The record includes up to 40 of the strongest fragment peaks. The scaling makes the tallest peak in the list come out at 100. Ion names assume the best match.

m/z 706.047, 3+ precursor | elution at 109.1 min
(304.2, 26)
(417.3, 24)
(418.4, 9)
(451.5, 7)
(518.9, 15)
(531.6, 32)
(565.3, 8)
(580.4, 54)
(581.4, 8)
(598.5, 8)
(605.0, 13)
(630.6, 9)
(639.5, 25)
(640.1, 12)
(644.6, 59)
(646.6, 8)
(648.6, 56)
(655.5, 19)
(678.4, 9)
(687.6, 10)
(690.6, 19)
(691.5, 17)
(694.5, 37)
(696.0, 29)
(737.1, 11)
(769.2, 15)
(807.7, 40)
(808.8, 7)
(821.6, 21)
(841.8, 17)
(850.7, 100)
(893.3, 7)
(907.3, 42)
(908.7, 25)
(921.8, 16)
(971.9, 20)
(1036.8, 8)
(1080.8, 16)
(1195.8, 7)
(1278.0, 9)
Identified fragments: 304.2 is y2 +ER | 417.3 is y3 +I | 580.4 is y4 +Y | 821.6 is y6 +LQ | 908.7 is y7 +S | 1080.8 is y9 +GD | 1195.8 is y10 +D | 598.5 is y10 2+ | 655.5 is y11 2+ +N | 737.1 is y12 2+ +Y | 531.6 is b2 +[TMTpro]-LI | 644.6 is b3 +L | 807.7 is b4 +Y | 921.8 is b5 +N | 1036.8 is b6 +D | 605.0 is b8 2+ +GD | 648.6 is b9 2+ +S | 769.2 is b11 2+ +LQ | 907.3 is b13 2+ +YI | 971.9 is b14 2+ +E | 690.6 is y5-H2O | 646.6 is y11-H2O 2+ | 639.5 is b9-H2O 2+ | 696.0 is b10-H2O 2+ | 841.8 is b12-H2O 2+ or y14-NH3 2+ | 581.4 is y4 13C | 808.8 is b4 13C
Leading candidate: [TMTpro]-LILYNDGDSLQYIER
Match confidence: firm, 99%
Chemical formula: C89[13C]7H151N21[15N]2O30; Share of listed intensity explained: 71%; From protein: Serine/threonine-protein kinase PLK1 (PLK1, P53350); Position in protein: 442-456; Neutral mass: 2115.119 Da

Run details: Organism of origin: Homo sapiens. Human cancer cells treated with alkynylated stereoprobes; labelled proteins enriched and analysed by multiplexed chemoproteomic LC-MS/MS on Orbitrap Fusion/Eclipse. For digestion, trypsin was used. Fragmentation | CID. Fragment tolerance: 0.5 m/z.